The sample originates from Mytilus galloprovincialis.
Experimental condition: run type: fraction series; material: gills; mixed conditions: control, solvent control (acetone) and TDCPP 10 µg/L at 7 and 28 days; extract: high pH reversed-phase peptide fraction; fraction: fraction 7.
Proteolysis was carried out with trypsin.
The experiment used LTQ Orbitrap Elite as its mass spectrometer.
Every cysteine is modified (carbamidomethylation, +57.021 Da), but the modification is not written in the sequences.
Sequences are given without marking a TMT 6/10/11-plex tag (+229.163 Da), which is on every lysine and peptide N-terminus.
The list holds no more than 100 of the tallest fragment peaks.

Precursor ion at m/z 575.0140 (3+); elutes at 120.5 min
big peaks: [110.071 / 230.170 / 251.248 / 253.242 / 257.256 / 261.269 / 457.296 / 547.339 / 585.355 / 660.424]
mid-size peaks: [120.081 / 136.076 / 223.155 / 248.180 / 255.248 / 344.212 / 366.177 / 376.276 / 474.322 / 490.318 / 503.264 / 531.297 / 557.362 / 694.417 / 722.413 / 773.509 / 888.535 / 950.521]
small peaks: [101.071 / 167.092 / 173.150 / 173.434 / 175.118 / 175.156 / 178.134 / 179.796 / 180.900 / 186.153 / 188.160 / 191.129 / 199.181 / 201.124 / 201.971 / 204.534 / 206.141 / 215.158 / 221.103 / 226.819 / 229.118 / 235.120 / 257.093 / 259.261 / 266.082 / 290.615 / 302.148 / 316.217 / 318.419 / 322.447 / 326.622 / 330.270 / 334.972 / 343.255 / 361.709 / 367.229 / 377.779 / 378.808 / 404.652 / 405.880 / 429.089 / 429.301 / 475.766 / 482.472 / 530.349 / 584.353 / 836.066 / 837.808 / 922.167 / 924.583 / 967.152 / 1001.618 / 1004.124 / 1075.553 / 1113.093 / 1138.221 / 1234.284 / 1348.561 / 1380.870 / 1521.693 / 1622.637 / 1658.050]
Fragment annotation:
376.276,y1
490.318,y2
547.339,y3
660.424,y4
773.509,y5
888.535,y6
1001.618,y7
344.212,b1
457.296,b2
585.355,b3
722.413,b4
361.709,b4++
950.521,b6
475.766,b6++
316.217,a1
429.301,a2
557.362,a3
694.417,a4
201.124,internal-LD-CO
229.118,internal-LD
366.177,internal-HLD
101.071,Q immonium
110.071,H immonium
230.170,cleaved tag
Putative peptide: NLQHLDLLGNK (0.99)
PTMs: only the fixed ones | Calculated mass: 1722.0194 Da | Mass error: +0.4 ppm | Explained intensity: 54% | Bonds covered: 10 of 10 | Order taken from the database: none